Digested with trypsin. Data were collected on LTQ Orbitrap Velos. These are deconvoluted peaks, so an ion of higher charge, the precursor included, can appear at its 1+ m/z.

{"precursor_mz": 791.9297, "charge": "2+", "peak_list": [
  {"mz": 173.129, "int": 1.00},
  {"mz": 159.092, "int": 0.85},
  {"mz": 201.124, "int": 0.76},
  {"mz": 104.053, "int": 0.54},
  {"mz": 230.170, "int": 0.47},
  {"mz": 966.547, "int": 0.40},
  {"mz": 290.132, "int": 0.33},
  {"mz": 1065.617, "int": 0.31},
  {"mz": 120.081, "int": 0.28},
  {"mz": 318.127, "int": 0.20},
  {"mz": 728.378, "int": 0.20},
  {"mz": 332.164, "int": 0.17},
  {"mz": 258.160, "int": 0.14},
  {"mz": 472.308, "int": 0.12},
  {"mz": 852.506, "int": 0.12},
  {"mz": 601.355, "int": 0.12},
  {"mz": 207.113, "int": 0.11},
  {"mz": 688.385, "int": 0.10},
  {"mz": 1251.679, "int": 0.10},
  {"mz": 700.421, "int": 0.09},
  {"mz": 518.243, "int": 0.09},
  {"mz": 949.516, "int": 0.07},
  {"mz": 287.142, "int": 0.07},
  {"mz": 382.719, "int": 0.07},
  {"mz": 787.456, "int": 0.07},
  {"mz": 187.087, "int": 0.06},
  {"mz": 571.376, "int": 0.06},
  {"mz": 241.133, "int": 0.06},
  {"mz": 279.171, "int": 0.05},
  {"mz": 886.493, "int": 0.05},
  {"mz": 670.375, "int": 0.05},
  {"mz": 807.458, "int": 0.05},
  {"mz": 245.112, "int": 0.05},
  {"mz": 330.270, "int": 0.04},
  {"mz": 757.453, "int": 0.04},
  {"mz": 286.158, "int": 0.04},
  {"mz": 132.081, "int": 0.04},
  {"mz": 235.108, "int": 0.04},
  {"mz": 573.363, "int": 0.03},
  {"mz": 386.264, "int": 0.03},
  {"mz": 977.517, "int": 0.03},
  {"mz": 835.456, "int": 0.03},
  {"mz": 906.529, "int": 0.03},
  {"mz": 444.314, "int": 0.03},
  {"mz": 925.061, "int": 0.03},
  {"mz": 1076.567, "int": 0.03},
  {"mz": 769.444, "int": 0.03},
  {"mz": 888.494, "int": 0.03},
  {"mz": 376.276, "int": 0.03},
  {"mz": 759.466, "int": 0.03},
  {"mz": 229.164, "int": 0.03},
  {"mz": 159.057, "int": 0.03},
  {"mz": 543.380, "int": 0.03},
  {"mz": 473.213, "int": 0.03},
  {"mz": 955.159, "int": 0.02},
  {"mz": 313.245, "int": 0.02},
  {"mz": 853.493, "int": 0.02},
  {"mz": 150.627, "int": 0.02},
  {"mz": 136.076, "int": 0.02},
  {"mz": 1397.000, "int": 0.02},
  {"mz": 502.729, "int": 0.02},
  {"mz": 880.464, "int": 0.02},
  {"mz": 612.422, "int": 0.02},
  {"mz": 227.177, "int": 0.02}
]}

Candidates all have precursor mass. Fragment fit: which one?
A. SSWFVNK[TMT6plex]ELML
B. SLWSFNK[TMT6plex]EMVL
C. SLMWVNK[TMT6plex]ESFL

Option C.

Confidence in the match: almost certain
Fragment matches: 104.05 -> imm(M); 120.08 -> imm(F); 159.09 -> imm(W); 173.13 -> a2+; 201.12 -> b2+; 207.11 -> internal SF-CO; 230.17 -> intact tag; 235.11 -> internal SF; 258.16 -> internal WV-CO; 279.17 -> y2+; 286.16 -> internal WV; 290.13 -> internal MW-CO; 318.13 -> internal MW; 332.16 -> b3+; 444.31 -> internal NK[TMT6plex]-CO; 472.31 -> internal NK[TMT6plex]; 518.24 -> b4+; 571.38 -> internal VNK[TMT6plex]; 601.36 -> internal NK[TMT6plex]E; 688.39 -> internal NK[TMT6plex]ES; 700.42 -> internal VNK[TMT6plex]E; 757.45 -> internal WVNK[TMT6plex]; 852.51 -> y5+; 949.52 -> y6-NH3+; 966.55 -> y6+; 1065.62 -> y7+